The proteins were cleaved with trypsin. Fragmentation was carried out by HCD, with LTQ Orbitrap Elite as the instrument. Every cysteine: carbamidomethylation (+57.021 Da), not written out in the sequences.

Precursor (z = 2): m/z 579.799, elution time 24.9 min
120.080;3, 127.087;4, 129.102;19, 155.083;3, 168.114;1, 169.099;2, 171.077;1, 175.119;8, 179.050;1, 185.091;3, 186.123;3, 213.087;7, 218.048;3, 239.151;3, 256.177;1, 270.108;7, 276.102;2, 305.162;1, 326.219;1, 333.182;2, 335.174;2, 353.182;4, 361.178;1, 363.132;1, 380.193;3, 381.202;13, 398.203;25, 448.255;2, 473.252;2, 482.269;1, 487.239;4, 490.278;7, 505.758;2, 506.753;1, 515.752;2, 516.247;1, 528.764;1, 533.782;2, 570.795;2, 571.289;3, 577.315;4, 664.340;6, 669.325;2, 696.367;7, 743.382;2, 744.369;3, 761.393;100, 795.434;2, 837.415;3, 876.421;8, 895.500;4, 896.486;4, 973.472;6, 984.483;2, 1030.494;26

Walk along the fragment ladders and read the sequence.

The neutral mass of the precursor (m/z 579.799, 2+) is 1157.583 Da.

y series (read from the C-terminus; start 19.018, water plus a proton):
y1 175.119: +156.101 = R
y? 490.278: +315.159 = a stretch that the mass alone does not identify
y? 577.315: +87.037 = S
y? 664.340: +87.025 = S
y? 761.393: +97.053 = P
y? 876.421: +115.028 = D
y? 973.472: +97.051 = P
y? 1030.494: +57.022 = G
End of the y ladder to MH+: 128.10 = K

Stepping through the b ions from the N-terminus, beginning from a proton (1.007):
b2 186.123: +185.116 = possibly G + K (order not shown)
b4 398.203: +212.080 = possibly D + P (order not shown)
b? 669.325: +271.122 = possibly D + R (order not shown)
b? 837.415: +168.090 = possibly A + P (order not shown)
b? 984.483: +147.068 = F
Difference between MH+ less water and the last b ion: 156.10 = R

From these steps alone: KGPDPSS{168.090}FR.

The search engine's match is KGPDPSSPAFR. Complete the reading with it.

PA accounts for the 168.090 gap (calc. 168.090).
Total: 1157.583 Da calculated, 1157.583 Da from the precursor.

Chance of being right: 0.99
Explained peaks:
  120.080 imm(F)
  127.087 int(GP-CO)
  155.083 int(GP)
  168.114 b2-H2O
  169.099 b2-NH3
  175.119 y1
  185.091 int(PS)
  186.123 b2
  213.087 int(PD)
  270.108 int(GPD)
  305.162 y2-NH3
  380.193 b4-H2O
  381.202 y7 2+
  398.203 b4
  473.252 y4-NH3
  487.239 y9 2+
  490.278 y4
  515.752 y10 2+
  570.795 parent-H2O 2+
  571.289 parent-NH3 2+
  577.315 y5
  664.340 y6
  669.325 b7
  743.382 y7-H2O
  744.369 y7-NH3
  761.393 y7
  837.415 b9
  876.421 y8
  973.472 y9
  984.483 b10
  1030.494 y10